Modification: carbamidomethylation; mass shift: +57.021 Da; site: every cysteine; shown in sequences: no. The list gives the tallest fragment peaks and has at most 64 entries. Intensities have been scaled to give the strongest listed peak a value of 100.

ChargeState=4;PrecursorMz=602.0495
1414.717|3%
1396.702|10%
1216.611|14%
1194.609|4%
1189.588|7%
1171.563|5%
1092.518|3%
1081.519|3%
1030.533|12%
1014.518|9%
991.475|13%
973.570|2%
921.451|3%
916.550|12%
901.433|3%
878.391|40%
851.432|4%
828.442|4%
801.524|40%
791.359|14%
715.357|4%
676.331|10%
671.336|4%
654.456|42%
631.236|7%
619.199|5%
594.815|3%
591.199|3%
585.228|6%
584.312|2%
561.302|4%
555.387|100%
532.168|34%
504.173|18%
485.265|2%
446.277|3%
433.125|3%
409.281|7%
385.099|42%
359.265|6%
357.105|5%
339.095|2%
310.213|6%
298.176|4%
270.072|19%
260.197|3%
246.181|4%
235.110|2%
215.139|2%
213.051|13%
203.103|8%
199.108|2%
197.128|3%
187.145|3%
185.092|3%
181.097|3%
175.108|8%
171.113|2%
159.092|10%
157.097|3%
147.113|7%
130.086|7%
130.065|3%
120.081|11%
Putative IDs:
* TTLTEPHHIWPTLSDDDWIK, 0.99
Chemical formula: C110H161N27O34; Theoretical neutral mass: 2404.1699 Da; Cleavages seen: 12 of 19; Order not fixed by the main ion series: L3-I9
Fragment assignments: y1-NH3 at 130.086, y1 at 147.113, W immonium at 159.092, a2 at 175.108, b2-H2O at 185.092, b2 at 203.103, y2 at 260.197, b3-H2O at 298.176, y3 at 446.277, int. PHHI at 485.265, int. DDDW at 532.168, y4 at 561.302, y5 at 676.331, y6 at 791.359, y7 at 878.391, y15-H2O^2 at 921.451, y8 at 991.475, b9 at 1030.533, y9 at 1092.518, y10-H2O at 1171.563, b10 at 1216.611, b12-H2O at 1396.702, b12 at 1414.717

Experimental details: Species listed for the study: Spodoptera frugiperda and Trichoplusia ni. Experimental condition: strain: High Five; material: cells; extract: tryptic peptides, high pH reversed-phase prefractionated; method: MaxQuant Andromeda peak list, HCD FTMS. Digestion: trypsin. Charge deconvolution was applied to those fragments whose charge was readable.